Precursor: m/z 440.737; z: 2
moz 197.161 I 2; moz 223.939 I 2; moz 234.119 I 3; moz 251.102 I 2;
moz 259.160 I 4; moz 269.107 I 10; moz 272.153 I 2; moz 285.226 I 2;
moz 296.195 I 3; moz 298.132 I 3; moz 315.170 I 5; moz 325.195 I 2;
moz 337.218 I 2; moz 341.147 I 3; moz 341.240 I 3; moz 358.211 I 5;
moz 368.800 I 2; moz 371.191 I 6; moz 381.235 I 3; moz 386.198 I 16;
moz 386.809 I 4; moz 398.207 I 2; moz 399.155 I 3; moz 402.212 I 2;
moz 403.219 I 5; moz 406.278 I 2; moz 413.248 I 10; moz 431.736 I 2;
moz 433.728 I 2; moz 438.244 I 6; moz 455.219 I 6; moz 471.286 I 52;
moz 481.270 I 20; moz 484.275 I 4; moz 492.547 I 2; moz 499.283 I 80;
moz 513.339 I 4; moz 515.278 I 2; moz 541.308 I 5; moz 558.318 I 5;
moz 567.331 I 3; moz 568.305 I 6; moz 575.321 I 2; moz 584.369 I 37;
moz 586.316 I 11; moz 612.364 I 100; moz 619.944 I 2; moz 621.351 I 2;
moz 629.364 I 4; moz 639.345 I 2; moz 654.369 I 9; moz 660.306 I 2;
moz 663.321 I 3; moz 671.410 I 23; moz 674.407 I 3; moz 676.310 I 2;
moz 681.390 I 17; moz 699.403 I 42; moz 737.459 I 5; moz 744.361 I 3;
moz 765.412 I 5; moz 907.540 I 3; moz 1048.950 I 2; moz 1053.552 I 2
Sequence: KADAIISY
Estimated confidence: very likely
Could also be: nothing close
PTMs: none
Molecular formula: C40H65N9O13
Theoretical neutral mass: 879.4702 Da
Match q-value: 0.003
Protein match: Protein disulfide-isomerase (PDIGIT_LOCUS11602, A0A9W4UND8)
Location: 111-118
Peptide ends: one end was not made by the enzyme
Ion assignments:
moz 197.161 I 2 ion ?; moz 223.939 I 2 ion ?; moz 234.119 I 3 ion ?; moz 251.102 I 2 ion y2-18;
moz 259.160 I 4 ion ?; moz 269.107 I 10 ion y2; moz 272.153 I 2 ion ?; moz 285.226 I 2 ion ?;
moz 296.195 I 3 ion ?; moz 298.132 I 3 ion b3-17; moz 315.170 I 5 ion b3; moz 325.195 I 2 ion ?;
moz 337.218 I 2 ion ?; moz 341.147 I 3 ion ?; moz 341.240 I 3 ion ?; moz 358.211 I 5 ion ?;
moz 368.800 I 2 ion ?; moz 371.191 I 6 ion internal ADAI; moz 381.235 I 3 ion ?; moz 386.198 I 16 ion b4;
moz 386.809 I 4 ion ?; moz 398.207 I 2 ion ?; moz 399.155 I 3 ion ?; moz 402.212 I 2 ion ?;
moz 403.219 I 5 ion ?; moz 406.278 I 2 ion ?; moz 413.248 I 10 ion ?; moz 431.736 I 2 ion precursor-18^2+;
moz 433.728 I 2 ion ?; moz 438.244 I 6 ion ?; moz 455.219 I 6 ion ?; moz 471.286 I 52 ion a5;
moz 481.270 I 20 ion b5-18; moz 484.275 I 4 ion ?; moz 492.547 I 2 ion ?; moz 499.283 I 80 ion b5;
moz 513.339 I 4 ion ?; moz 515.278 I 2 ion ?; moz 541.308 I 5 ion ?; moz 558.318 I 5 ion ?;
moz 567.331 I 3 ion ?; moz 568.305 I 6 ion ?; moz 575.321 I 2 ion ?; moz 584.369 I 37 ion a6;
moz 586.316 I 11 ion ?; moz 612.364 I 100 ion b6; moz 619.944 I 2 ion ?; moz 621.351 I 2 ion ?;
moz 629.364 I 4 ion ?; moz 639.345 I 2 ion ?; moz 654.369 I 9 ion ?; moz 660.306 I 2 ion ?;
moz 663.321 I 3 ion y6-18; moz 671.410 I 23 ion ?; moz 674.407 I 3 ion ?; moz 676.310 I 2 ion ?;
moz 681.390 I 17 ion b7-18; moz 699.403 I 42 ion b7; moz 737.459 I 5 ion ?; moz 744.361 I 3 ion ?;
moz 765.412 I 5 ion ?; moz 907.540 I 3 ion ?; moz 1048.950 I 2 ion ?; moz 1053.552 I 2 ion ?

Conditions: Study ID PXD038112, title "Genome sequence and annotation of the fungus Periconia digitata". This sample is of Periconia digitata origin. Recorded for this sample: strain: Y3 (CNCM I-4278); material: mycelium. Digestion protease: trypsin. Instrument used: timsTOF Pro.